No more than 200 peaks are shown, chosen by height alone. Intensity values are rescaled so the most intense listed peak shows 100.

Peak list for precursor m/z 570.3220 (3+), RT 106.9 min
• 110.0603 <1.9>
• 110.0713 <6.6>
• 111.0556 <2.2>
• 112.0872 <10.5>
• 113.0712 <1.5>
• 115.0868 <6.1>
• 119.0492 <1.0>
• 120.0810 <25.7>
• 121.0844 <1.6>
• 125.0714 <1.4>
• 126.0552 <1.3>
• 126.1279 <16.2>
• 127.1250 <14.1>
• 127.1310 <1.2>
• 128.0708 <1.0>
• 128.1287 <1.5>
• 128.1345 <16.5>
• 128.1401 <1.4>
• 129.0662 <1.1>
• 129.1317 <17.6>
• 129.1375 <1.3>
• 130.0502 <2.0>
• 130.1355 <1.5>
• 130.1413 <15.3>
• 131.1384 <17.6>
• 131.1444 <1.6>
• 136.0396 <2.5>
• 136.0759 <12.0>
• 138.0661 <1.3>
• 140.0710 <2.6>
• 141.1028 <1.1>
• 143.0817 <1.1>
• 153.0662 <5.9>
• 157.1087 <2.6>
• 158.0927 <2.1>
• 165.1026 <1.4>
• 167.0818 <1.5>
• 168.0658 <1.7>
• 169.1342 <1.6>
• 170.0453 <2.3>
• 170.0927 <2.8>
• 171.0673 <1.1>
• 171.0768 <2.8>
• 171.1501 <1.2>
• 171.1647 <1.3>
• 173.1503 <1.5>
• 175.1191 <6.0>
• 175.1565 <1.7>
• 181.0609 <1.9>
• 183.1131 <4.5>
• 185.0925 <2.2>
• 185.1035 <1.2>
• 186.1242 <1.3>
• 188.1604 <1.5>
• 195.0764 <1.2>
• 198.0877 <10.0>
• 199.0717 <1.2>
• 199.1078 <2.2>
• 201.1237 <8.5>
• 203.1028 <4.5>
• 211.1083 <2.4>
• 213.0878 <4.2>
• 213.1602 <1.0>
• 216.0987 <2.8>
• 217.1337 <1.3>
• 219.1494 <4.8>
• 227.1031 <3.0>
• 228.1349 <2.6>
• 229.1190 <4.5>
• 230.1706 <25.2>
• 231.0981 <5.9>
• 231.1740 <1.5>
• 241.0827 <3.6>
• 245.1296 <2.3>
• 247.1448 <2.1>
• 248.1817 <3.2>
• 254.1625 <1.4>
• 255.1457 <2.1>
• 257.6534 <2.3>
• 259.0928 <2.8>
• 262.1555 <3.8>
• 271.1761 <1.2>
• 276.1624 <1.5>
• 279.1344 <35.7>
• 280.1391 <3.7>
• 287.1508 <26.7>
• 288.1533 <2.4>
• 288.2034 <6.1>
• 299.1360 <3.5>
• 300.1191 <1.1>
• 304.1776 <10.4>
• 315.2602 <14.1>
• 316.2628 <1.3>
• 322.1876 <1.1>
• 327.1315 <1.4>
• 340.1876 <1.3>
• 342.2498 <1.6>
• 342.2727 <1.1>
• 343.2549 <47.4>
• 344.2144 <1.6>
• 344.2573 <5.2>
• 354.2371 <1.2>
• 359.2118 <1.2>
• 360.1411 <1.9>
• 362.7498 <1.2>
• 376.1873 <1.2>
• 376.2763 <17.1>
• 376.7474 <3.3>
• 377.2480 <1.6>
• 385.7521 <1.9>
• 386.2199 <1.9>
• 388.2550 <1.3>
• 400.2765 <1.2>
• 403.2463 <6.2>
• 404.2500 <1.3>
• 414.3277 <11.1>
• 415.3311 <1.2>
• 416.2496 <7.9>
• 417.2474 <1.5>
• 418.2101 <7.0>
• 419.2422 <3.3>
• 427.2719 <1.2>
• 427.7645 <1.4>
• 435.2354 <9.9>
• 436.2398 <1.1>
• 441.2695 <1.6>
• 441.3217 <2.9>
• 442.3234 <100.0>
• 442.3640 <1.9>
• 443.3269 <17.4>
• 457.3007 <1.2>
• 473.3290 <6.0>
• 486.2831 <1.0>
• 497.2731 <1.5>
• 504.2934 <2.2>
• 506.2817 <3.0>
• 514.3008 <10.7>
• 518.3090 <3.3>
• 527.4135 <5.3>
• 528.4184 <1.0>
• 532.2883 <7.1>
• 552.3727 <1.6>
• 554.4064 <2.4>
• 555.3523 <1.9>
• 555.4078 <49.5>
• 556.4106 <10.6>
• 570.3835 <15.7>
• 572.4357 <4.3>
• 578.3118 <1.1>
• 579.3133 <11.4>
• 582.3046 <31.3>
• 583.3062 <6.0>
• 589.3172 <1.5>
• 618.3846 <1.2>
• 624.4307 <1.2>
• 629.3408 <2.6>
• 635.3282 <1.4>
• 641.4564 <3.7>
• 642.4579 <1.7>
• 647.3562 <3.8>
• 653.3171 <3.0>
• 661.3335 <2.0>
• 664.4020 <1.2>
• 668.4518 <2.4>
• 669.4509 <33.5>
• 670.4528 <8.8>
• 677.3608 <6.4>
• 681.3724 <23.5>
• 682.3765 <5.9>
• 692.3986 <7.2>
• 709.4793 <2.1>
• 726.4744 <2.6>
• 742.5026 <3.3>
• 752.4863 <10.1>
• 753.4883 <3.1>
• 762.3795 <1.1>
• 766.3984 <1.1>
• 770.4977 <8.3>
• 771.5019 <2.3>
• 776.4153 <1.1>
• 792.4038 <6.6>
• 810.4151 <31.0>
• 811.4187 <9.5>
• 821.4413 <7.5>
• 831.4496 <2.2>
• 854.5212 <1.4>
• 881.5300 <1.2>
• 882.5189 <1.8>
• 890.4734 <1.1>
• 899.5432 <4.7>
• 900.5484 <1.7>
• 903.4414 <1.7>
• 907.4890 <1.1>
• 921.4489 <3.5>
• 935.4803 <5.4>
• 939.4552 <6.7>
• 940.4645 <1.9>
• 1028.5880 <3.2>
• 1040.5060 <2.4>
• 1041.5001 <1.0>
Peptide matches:
1. (tmt)-LVINTEEVFRPY (99%)
Modified residues: a TMT 6/10/11-plex tag on the N-terminus | Calculated mass: 1707.9399 Da | Precursor mass error: +2.5 ppm | Bond coverage: 10 of 11 | Precursor neutral mass: 1707.944 Da | Stretches of unproven order: P11-Y12
Peaks accounted for: y2 = 279.13; y3 = 435.24; y4 = 582.30; y5 = 681.37; y6 = 810.42; y7 = 939.46; y8 = 1040.51; b1 = 343.25; b2 = 442.32; b3 = 555.41; b4 = 669.45; b5 = 770.50; b6 = 899.54; b7 = 1028.59; y3-NH3 = 418.21; y6-H2O = 792.40; y7-H2O = 921.45; b5-H2O = 752.49; b6-H2O = 881.53; b6-NH3 = 882.52; a1 = 315.26; a2 = 414.33; a3 = 527.41; a4 = 641.46; a5 = 742.50; int(NT-H2O) = 198.09; int(EV-CO) = 201.12; int(TE-CO) = 203.10; int(EV-H2O) = 211.11; int(TE-H2O) = 213.09; int(VI) = 213.16; int(NT) = 216.10; int(VF-CO) = 219.15; int(IN) = 228.13; int(EV) = 229.12; int(TE) = 231.10; int(EE-H2O) = 241.08; int(VF) = 247.14; int(RP) = 254.16; int(EE) = 259.09; int(FR) = 304.18; int(TEE) = 360.14; int(EVF) = 376.19; int(VFR) = 403.25; int(EVFR) = 532.29; Imm-R-NH3 = 112.09; Imm-F = 120.08; Imm-Y = 136.08; tag ion = 230.17; reporter ion = 126.13; reporter ion = 127.13; reporter ion = 127.13; reporter ion = 128.13; reporter ion = 128.13; reporter ion = 128.14; reporter ion = 129.13; reporter ion = 129.14; reporter ion = 130.14; reporter ion = 130.14; reporter ion = 131.14; reporter ion = 131.14; Imm-F 13C = 121.08; tag ion 13C = 231.17; y2 13C = 280.14; a1 13C = 316.26; b1 13C = 344.26; int(VFR) 13C = 404.25; a2 13C = 415.33; y3 13C = 436.24; b2 13C = 443.33; a3 13C = 528.42; b3 13C = 556.41; y4 13C = 583.31; a4 13C = 642.46; b4 13C = 670.45; y5 13C = 682.38; b5-H2O 13C = 753.49; b5 13C = 771.50; y6 13C = 811.42; b6 13C = 900.55; y7 13C = 940.46; y8 13C = 1041.50

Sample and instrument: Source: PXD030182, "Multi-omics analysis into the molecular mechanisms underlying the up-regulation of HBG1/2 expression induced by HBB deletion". Source organism: Homo sapiens. Experimental condition: strain: HUDEP2; material: cells; mixed conditions: wild type and HBB knockout. Proteins were digested with trypsin. Fragmentation was carried out by HCD, with LTQ Orbitrap as the instrument.